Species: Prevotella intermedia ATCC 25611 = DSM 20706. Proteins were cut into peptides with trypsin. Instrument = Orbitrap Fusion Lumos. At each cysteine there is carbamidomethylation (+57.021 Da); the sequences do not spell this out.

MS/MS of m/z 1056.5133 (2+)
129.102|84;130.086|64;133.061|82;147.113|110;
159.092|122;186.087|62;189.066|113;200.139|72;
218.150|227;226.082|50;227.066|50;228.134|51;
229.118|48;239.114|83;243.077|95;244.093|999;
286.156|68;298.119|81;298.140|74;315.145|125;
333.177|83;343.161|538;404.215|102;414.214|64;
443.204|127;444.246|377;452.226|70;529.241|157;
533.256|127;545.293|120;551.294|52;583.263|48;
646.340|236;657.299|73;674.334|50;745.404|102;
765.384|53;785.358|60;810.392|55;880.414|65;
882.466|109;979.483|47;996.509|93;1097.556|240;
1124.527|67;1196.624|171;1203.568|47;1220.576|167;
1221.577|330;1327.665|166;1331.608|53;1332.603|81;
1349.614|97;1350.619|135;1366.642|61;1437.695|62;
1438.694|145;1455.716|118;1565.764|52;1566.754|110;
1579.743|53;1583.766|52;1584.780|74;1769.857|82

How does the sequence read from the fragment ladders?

The neutral mass calculated from the precursor m/z 1056.5133 and charge 2+ is 2111.012 Da.

y series, read from the C-terminus, starting from water plus a proton (19.018):
y1 147.113: +128.095 = K
y2 218.150: +71.037 = A
y3 333.177: +115.027 = D
y4 404.215: +71.038 = A
y5 533.256: +129.041 = E
y6 646.340: +113.084 = L/I
y7 745.404: +99.064 = V
y8 882.466: +137.062 = H
y9 996.509: +114.043 = N
y10 1097.556: +101.047 = T
y11 1196.624: +99.068 = V
y12 1327.665: +131.041 = M
y13 1455.716: +128.051 = Q
y15 1769.857: +314.141 = a gap that could be Q + W
Whole peptide (MH+) minus the last y ion: 342.16 = a gap that could be R + W

The b-ion series, read from the N-terminus, with a start of 1.007 (one proton):
b2 244.093: +243.086 = a gap that could be D + Q, or E + N, or G + W
b3 343.161: +99.068 = V
b4 529.241: +186.080 = W
b5 657.299: +128.058 = Q
b6 785.358: +128.059 = Q

That gives [gap 243.086]VWQQMVTNHVLEADAK; these steps do not settle the rest. L stands for leucine or isoleucine, which have the same mass.

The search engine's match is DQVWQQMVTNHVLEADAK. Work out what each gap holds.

The gap of 243.086 is DQ, calculated 243.086.
Peptide mass: 2111.011 Da (calculated).

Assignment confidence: 99%
Fragment matches: y1-H2O = 129.102; y1-NH3 = 130.086; y1 = 147.113; Imm-W = 159.092; y2-H2O = 200.139; y2 = 218.150; b2-H2O = 226.082; b2-NH3 = 227.066; internal QV = 228.134; b2 = 244.093; internal VW = 286.156; internal WQ = 315.145; y3 = 333.177; b3 = 343.161; y4 = 404.215; internal QVW = 414.214; internal WQQ = 443.204; internal VTNH = 452.226; b4 = 529.241; y5 = 533.256; y6 = 646.340; b5 = 657.299; y7 = 745.404; b6 = 785.358; y8 = 882.466; y9-NH3 = 979.483; y9 = 996.509; y10 = 1097.556; y11 = 1196.624; y12 = 1327.665; b11-H2O = 1349.614; b11-H2O iso1 = 1350.619; y13-NH3 = 1438.694; y13 = 1455.716; y14-H2O = 1565.764; y14-NH3 = 1566.754; y15 = 1769.857